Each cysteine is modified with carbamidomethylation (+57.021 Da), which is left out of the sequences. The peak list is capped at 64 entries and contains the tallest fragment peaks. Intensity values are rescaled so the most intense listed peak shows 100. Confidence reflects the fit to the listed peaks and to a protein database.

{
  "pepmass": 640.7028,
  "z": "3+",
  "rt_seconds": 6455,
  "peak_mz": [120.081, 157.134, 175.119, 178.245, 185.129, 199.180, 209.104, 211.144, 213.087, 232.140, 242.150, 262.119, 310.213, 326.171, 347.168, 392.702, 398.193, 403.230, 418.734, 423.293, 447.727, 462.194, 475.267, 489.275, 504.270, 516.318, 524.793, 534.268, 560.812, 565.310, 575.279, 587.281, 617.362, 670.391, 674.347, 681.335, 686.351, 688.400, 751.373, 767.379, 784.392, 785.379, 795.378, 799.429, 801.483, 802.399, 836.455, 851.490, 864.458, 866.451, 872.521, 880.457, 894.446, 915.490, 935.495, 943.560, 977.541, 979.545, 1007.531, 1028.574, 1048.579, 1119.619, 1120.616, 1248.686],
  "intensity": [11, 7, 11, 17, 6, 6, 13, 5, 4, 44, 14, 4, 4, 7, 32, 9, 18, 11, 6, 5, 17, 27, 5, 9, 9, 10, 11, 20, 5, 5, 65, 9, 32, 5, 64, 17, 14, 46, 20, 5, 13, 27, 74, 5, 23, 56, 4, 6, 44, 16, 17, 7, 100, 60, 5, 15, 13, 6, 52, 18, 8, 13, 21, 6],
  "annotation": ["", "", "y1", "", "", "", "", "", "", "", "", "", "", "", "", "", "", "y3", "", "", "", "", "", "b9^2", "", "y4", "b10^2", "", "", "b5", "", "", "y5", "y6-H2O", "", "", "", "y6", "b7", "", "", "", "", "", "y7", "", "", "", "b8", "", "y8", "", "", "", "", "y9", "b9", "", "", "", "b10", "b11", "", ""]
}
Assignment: VSQHIDAIIAAIATLVER, probability 99%
Modified residues: none | Molecular formula: C85H146N24O26 | Theoretical neutral mass: 1919.0840 Da | Error: +1.3 ppm | Matched intensity: 24% | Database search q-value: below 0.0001 | Neutral mass: 1919.087 Da | Order taken from the database: V1-I5, D6-A7, V16-E17
Further peaks fit a co-eluting peptide: AHPDIFNVLLQVLDDGR, 3+, precursor 641.34. Ions: 209.104 b2 | 232.140 y2 | 347.168 y3 | 462.194 y4 | 534.268 b5 | 575.279 y5 | 674.347 y6 | 681.335 b6 | 795.378 b7 | 894.446 b8 | 915.490 y8 | 1007.531 b9 | 1028.574 y9 | 1120.616 b10

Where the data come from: The origin of the sample is Moorella thermoacetica ATCC 39073. Sample details: strain: ATCC 39073. Digestion enzyme: trypsin. The instrument was Orbitrap Fusion Lumos, and the fragmentation method was HCD.